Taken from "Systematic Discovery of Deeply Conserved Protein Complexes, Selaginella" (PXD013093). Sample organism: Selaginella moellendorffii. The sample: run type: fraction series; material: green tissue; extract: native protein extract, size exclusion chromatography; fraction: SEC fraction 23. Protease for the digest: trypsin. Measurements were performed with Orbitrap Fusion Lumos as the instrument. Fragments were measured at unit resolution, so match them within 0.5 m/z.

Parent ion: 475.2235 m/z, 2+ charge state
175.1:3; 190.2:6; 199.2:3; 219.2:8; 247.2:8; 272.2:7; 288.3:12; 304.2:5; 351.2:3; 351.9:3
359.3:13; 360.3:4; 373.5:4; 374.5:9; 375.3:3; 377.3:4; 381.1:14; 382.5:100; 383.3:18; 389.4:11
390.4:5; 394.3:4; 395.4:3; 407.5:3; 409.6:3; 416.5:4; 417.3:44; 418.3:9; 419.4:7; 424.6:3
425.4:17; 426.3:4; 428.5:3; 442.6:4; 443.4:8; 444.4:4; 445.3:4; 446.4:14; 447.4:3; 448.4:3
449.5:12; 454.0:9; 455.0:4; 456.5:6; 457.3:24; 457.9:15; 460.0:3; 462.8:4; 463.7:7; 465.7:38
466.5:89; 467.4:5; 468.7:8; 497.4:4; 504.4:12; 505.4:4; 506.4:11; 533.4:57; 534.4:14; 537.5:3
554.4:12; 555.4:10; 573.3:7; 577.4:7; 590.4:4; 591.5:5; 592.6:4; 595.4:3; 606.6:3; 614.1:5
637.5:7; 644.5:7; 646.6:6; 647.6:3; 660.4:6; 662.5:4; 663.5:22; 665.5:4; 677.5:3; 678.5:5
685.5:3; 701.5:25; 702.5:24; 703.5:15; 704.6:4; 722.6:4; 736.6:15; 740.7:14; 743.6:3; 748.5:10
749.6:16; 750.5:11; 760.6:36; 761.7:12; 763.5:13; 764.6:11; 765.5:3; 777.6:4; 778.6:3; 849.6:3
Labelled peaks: y1 +R at 175.1, y2 +P at 272.2, y3 +S at 359.3, y4 +S at 446.4, y5 +S at 533.4, y7 +NL at 760.6, b1 +[Acetyl]-M[Oxidation] at 190.2, b2 +N at 304.2, b3 +L at 417.3, b4 +S at 504.4, b6-H2O at 660.4, a3 at 389.4, parent-H2O++ at 466.5, y3 iso1 at 360.3, b3 iso1 at 418.3, y4 iso1 at 447.4, b4 iso1 at 505.4, y5 iso1 at 534.4, y7 iso1 at 761.7
Ranking:
  [Acetyl]-M[Oxidation]NLSSSPR - 0.99
Modifications: acetylation on the N-terminus and oxidation on M1
Elemental formula: C37H64N12O15S
Calculated monoisotopic mass: 948.4335 Da
Intensity explained: 32%
Bond coverage: 7 of 7
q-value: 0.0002
Neutral mass: 948.432 Da